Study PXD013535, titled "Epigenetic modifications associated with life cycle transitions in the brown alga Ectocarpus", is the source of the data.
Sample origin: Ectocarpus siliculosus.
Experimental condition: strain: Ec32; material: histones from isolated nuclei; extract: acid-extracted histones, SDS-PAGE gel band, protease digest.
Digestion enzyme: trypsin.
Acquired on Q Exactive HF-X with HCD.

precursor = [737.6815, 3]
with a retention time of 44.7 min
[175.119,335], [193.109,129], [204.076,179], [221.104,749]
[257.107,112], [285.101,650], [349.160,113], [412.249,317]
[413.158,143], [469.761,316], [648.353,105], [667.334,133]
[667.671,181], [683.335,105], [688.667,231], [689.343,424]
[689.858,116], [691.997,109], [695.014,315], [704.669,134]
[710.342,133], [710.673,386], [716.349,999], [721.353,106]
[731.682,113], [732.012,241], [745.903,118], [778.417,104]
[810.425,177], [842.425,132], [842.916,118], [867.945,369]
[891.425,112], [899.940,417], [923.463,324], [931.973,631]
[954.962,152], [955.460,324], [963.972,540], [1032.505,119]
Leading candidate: M[Oxidation]HQDELM[Oxidation]ALGDDELIHRR
Probability: 90%
Runners-up: -
Modifications: oxidation on M1 and oxidation on M7
Chemical formula: C90H147N29O32S2
Calculated monoisotopic mass: 2210.0208 Da
Error: +0.8 ppm
Share of listed intensity explained: 70%
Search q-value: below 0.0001
Protein match: carbonic anhydrase (Esi_0368_0022, D8LLJ1)
Precursor neutral mass: 2210.023 Da
Stretches of unproven order: E5-L6, M7-D11, E13-R17
Assignments:
mz,ion
175.119,y1
221.104,b2-CH4SO
257.107,a2
285.101,b2
349.160,b3-CH4SO
412.249,y6++
413.158,b3
469.761,y7++
688.667,y17+++
716.349,p-CH4SO+++
721.353,y12++
731.682,p-H2O+++
732.012,p-NH3+++
810.425,y14-CH4SO++
842.425,y14++
867.945,y15-CH4SO++
891.425,y15-NH3++
899.940,y15++
931.973,y16-CH4SO++
954.962,y16-H2O++
955.460,y16-NH3++
963.972,y16++
1032.505,y17++